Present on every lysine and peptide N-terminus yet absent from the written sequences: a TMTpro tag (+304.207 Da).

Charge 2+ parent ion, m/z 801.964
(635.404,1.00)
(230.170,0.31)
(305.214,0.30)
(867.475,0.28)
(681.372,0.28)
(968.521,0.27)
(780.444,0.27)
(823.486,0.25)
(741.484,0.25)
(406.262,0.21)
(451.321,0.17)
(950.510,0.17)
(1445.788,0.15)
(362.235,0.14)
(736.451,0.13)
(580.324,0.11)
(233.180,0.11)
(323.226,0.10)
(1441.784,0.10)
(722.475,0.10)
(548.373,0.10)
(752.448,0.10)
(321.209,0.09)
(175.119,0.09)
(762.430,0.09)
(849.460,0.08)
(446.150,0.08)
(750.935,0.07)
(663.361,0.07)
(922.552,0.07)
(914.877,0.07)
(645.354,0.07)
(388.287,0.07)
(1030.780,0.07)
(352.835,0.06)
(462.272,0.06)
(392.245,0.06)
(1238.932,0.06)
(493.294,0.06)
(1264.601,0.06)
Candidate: TSSTVSTPSK
P(correct): 0.99
Also possible: -
Cleavages seen: 8 of 9
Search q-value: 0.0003
Measured neutral mass: 1601.913 Da
Peak labels: 635.404: y(3), 305.214: whole tag, 867.475: b(6), 681.372: b(4), 968.521: b(7), 780.444: b(5), 823.486: y(5), 406.262: b(1), 451.321: y(1), 950.510: b(7)-H2O, 736.451: y(4), 580.324: b(3), 752.448: a(5), 762.430: b(5)-H2O, 849.460: b(6)-H2O, 663.361: b(4)-H2O, 922.552: y(6), 493.294: b(2)

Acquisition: Biological source: Mus musculus. Sample conditions: strain: C57BL/6J; genotype: wild type; mixed in run: ages 6, 15, 24 and 30 months. The protein sample was treated with trypsin for digestion. The measurements were made on Orbitrap Fusion Lumos.